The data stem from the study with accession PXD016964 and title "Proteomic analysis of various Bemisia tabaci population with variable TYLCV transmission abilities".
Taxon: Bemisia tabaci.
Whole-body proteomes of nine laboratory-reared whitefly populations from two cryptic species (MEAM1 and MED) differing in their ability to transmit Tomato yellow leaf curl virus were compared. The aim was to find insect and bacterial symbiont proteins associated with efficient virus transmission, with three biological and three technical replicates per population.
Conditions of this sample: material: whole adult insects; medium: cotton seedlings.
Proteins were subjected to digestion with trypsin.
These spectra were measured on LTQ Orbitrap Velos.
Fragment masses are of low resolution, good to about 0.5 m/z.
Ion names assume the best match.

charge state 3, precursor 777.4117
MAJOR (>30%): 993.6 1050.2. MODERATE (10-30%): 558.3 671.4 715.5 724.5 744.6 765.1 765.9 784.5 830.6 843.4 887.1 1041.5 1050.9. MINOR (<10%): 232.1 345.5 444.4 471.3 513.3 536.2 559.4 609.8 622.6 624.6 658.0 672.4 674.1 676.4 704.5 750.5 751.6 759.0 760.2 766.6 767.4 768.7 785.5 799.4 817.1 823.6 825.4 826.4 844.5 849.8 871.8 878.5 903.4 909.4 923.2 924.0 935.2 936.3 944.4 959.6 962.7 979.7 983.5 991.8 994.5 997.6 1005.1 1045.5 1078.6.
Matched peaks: 232.1 (y2 +GR), 558.3 (y5 +NVL), 671.4 (y6 +I), 784.5 (y7 +L), 997.6 (y10 +GGV), 744.6 (y14(2+)), 513.3 (b5), 843.4 (b8 +DSQ), 609.8 (b11(2+) +PMF), 724.5 (b14(2+) +DGG), 830.6 (b16(2+) +VL), 887.1 (b17(2+) +I), 993.6 (b19(2+) +NV), 1050.2 (b20(2+) +L), 1078.6 (b21(2+) +G), 825.4 (b8-H2O), 765.1 (b15-H2O(2+)), 715.5 (b14-H2O(2+) or b7), 1041.5 (b20-H2O(2+) or b20-NH3(2+)), 559.4 (y5 M+1), 672.4 (y6 M+1), 785.5 (y7 M+1), 844.5 (b8 M+1)
Putative peptide: QITAVDSQPMFDGGVLINVLGR
ID confidence: almost certain
Lower-ranked matches: n/a
Modifications: none
Precursor error: +1.4 ppm
Intensity explained: 64%
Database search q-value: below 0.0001
Species: Bemisia tabaci
Observed mass: 2329.213 Da
Stretches of unproven order: Q1-V5, D6-Q8, P9-F11, N18-V19